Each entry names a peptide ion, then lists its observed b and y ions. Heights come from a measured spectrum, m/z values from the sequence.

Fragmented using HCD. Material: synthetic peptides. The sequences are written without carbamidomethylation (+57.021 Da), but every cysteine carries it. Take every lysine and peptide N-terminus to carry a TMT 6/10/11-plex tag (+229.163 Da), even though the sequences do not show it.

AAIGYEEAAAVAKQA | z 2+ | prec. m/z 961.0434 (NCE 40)
301.207 | 71 b1+
372.244 | 100 b2+
485.328 | 34 b3+
542.350 | 33 b4+
575.371 | 19 y3+
646.409 | 26 y4+
705.413 | 13 b5+
745.477 | 12 y5+
816.514 | 10 y6+
834.456 | 17 b6+
887.551 | 7 y7+
958.588 | 4 y8+
963.498 | 18 b7+
1034.536 | 17 b8+
1087.631 | 2 y9+
1105.573 | 18 b9+
1176.610 | 13 b10+
1275.678 | 5 b11+

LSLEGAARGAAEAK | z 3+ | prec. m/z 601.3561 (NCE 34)
343.254 | 52 b1+
376.276 | 40 y1+
430.286 | 19 b2+
447.313 | 69 y2+
514.309 | 38 b8++
542.819 | 7 b9++
543.370 | 14 b3+
565.828 | 100 y10++
576.355 | 45 y3+
578.338 | 11 b10++
630.349 | 14 y11++
647.393 | 34 y4+
672.413 | 46 b4+
678.378 | 30 b12++
686.891 | 12 y12++
713.896 | 5 b13++
718.430 | 9 y5+
729.434 | 17 b5+
730.407 | 53 y13++
775.451 | 37 y6+
800.472 | 20 b6+
871.509 | 15 b7+

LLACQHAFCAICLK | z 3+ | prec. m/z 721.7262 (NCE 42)
343.254 | 54 b1+
376.276 | 100 y1+
456.338 | 66 b2+
476.765 | 85 b6++
489.360 | 44 y2+
512.284 | 61 b7++
527.375 | 98 b3+
585.818 | 13 b8++
649.390 | 73 y3+
665.833 | 8 b9++
687.406 | 66 b4+
701.352 | 3 b10++
762.474 | 22 y4+
815.465 | 98 b5+
833.512 | 20 y5+
952.524 | 7 b6+
993.542 | 13 y6+
1023.561 | 3 b7+
1140.611 | 11 y7+
1211.648 | 5 y8+